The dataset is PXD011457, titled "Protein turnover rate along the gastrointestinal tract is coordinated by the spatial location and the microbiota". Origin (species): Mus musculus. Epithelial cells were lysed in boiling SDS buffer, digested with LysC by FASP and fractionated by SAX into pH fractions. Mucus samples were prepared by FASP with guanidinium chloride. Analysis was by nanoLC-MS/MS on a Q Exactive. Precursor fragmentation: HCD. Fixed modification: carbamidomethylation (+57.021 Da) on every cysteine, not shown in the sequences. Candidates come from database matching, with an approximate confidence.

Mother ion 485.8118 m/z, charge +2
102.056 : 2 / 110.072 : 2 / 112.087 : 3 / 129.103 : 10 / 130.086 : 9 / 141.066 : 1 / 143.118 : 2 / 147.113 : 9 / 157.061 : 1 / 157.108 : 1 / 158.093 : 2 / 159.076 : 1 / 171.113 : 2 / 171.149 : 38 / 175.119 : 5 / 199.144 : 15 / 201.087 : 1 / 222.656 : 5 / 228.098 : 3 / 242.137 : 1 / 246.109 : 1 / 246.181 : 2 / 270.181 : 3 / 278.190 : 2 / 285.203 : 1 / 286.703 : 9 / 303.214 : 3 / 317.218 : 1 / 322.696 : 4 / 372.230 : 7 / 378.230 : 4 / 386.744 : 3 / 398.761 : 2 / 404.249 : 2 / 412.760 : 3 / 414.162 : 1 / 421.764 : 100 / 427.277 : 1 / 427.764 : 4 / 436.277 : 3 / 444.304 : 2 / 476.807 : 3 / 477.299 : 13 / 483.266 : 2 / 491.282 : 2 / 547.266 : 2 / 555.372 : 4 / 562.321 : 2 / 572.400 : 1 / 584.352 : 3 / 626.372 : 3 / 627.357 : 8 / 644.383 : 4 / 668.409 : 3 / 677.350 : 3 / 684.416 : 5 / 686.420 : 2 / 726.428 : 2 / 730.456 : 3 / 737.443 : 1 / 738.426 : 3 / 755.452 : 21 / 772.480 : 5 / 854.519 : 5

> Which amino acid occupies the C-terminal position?
Lysine, i.e. K.

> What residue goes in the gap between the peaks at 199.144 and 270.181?
Peak-to-peak difference 71.037; matches alanine (A), residue mass 71.037.

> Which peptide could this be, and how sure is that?
1. VVAEIRRK, probability 0.99

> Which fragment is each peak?
ion	m/z
a2	171.149
y6-NH3	755.452
b2	199.144
precursor-NH3++	477.299
y1-H2O	129.103
y4++	286.703
y1-NH3	130.086
y1	147.113
y7-NH3	854.519
y6	772.480
y5-NH3	684.416
y6-NH3++	378.230
y4-NH3	555.372
y7-NH3++	427.764
precursor-H2O++	476.807
y7++	436.277
b3	270.181
b6	668.409
immonium R-NH3	112.087
b7++	412.760
y2	303.214
y6++	386.744
immonium E	102.056
b7-NH3++	404.249
internal-VA-CO	143.118
y4-NH3++	278.190
internal-VA	171.113
internal-AE	201.087
y4	572.400
y2-H2O	285.203
y7-H2O++	427.277

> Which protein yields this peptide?
Peroxisomal multifunctional enzyme type 2 (Hsd17b4, P51660), residues 58 to 65.